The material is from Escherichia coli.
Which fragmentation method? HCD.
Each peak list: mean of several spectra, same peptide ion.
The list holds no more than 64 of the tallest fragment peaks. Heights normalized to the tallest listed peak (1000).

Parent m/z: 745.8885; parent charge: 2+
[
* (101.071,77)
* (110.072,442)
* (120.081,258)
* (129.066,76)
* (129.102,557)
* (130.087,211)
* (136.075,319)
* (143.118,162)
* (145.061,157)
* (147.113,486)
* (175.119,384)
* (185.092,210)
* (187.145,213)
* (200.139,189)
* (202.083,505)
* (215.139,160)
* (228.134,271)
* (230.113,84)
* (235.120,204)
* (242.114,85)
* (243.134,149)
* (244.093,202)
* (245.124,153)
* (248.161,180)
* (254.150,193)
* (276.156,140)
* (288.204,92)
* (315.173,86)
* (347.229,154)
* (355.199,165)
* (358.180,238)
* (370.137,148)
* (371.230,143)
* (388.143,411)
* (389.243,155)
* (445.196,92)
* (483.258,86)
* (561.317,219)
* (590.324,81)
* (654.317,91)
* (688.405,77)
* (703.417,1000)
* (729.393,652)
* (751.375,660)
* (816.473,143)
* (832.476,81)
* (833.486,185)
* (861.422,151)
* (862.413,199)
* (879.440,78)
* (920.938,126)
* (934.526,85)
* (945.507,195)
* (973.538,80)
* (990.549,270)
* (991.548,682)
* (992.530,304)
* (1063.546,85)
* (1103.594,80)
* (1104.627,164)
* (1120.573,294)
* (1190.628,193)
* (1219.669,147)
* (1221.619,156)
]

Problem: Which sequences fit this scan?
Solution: SGGADIGTGLDTVVTK
Probability: 99%

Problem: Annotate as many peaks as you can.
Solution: 129.102 is y_1-H2O, 130.087 is y_1-NH3, 145.061 is b_2, 147.113 is y_1, 202.083 is b_3, 248.161 is y_2, 347.229 is y_3, 370.137 is b_5-H2O, 388.143 is b_5, 832.476 is y_8, 990.549 is y_10

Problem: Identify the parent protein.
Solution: Probable hypoxanthine oxidase XdhD (xdhD, Q46814), residues 681 to 696.

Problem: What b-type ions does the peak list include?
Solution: b2, b3 and b5.

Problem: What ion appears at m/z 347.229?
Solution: That's y_3 at m/z 347.229, in other words the last 3 residues (VTK), charge 1+.

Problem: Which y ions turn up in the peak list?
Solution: y1, y2, y3, y8 and y10.